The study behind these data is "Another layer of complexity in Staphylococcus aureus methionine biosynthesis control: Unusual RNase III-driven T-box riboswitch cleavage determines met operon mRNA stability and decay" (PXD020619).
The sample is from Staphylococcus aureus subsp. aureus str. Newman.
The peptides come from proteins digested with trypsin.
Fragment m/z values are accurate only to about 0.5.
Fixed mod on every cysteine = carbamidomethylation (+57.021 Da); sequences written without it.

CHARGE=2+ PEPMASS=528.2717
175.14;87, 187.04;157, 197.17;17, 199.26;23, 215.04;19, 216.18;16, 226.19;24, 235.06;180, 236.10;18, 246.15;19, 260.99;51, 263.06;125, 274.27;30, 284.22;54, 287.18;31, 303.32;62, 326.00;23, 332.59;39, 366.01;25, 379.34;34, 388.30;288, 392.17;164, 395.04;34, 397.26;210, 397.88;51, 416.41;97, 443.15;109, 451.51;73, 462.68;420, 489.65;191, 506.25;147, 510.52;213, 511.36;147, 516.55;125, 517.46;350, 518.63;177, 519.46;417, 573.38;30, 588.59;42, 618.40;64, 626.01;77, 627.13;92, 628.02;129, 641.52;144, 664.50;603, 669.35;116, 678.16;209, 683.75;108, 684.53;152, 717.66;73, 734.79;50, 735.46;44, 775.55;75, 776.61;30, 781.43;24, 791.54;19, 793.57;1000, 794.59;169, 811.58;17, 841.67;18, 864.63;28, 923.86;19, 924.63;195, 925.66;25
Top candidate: MMEFTIKR 99%
Mods: none
Chemical formula: C46H78N12O12S2
Calculated monoisotopic mass: 1054.5304 Da
Share of listed intensity explained: 58%
Cleavages seen: 7 of 7
Measured neutral mass: 1054.529 Da
Order not fixed by the main ion series: none
Assigned peaks:
175.14	y1
303.32	y2
416.41	y3
517.46	y4
664.50	y5
793.57	y6
397.26	y6++
924.63	y7
462.68	y7++
263.06	b2
392.17	b3
775.55	y6-H2O
388.30	y6-H2O++
735.46	b6-H2O
864.63	b7-NH3
235.06	a2
519.46	parent-H2O++
794.59	y6 13C
925.66	y7 13C